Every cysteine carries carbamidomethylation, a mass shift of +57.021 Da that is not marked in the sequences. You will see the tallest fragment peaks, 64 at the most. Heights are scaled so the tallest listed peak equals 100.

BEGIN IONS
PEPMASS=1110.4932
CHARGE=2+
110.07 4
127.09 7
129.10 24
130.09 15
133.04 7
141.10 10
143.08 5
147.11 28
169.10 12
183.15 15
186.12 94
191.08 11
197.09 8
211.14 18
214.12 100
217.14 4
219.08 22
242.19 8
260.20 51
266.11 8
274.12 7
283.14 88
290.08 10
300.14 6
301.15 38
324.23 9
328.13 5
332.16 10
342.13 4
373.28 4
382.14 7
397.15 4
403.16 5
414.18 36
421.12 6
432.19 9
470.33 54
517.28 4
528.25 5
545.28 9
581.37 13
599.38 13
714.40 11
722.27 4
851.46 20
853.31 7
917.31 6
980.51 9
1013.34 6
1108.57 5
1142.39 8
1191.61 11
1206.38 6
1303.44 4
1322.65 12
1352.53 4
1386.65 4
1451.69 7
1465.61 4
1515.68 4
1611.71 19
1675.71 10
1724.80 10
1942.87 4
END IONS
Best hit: NVSMLCEM[Oxidation]MQEHDEPILK, probability 50%; NVSMLCEMM[Oxidation]QEHDEPILK, probability 45%
Too few site-determining ions to place the modification firmly.
Precursor neutral mass: 2218.972 Da
Marked peaks (first sequence): 147.11 (y1) | 260.20 (y2) | 373.28 (y3) | 470.33 (y4) | 599.38 (y5) | 714.40 (y6) | 851.46 (y7) | 980.51 (y8) | 1108.57 (y9) | 1386.65 (y11) | 1515.68 (y12) | 1675.71 (y13) | 214.12 (b2) | 301.15 (b3) | 432.19 (b4) | 545.28 (b5) | 129.10 (y1-H2O) | 130.09 (y1-NH3) | 242.19 (y2-H2O) | 581.37 (y5-H2O) | 1322.65 (y11-CH4SO) | 1451.69 (y12-CH4SO) | 1611.71 (y13-CH4SO) | 1724.80 (y14-CH4SO) | 1942.87 (y16-CH4SO) | 197.09 (b2-NH3) | 283.14 (b3-H2O) | 414.18 (b4-H2O) | 528.25 (b5-NH3) | 186.12 (a2) | 517.28 (a5) | 183.15 (internal PI-CO) | 191.08 (internal SM-CO) | 211.14 (internal PI) | 219.08 (internal SM) | 274.12 (internal LC) | 290.08 (internal CE) | 324.23 (internal PIL) | 332.16 (internal SML) | 342.13 (internal DEP) | 382.14 (internal EHD) | 403.16 (internal LCE) | 110.07 (H immonium) | 133.04 (C(cam) immonium)

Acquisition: Species listed for the study: Spodoptera frugiperda and Trichoplusia ni. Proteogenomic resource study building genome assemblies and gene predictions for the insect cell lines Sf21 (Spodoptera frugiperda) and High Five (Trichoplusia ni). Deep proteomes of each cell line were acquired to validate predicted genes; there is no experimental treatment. Conditions of this sample: strain: Sf21; material: cells; extract: tryptic peptides, high pH reversed-phase prefractionated; method: MaxQuant Andromeda peak list, HCD FTMS. The enzyme used for digestion was trypsin. The peak lists were processed by MaxQuant, which moves fragments of known charge to their 1+ m/z.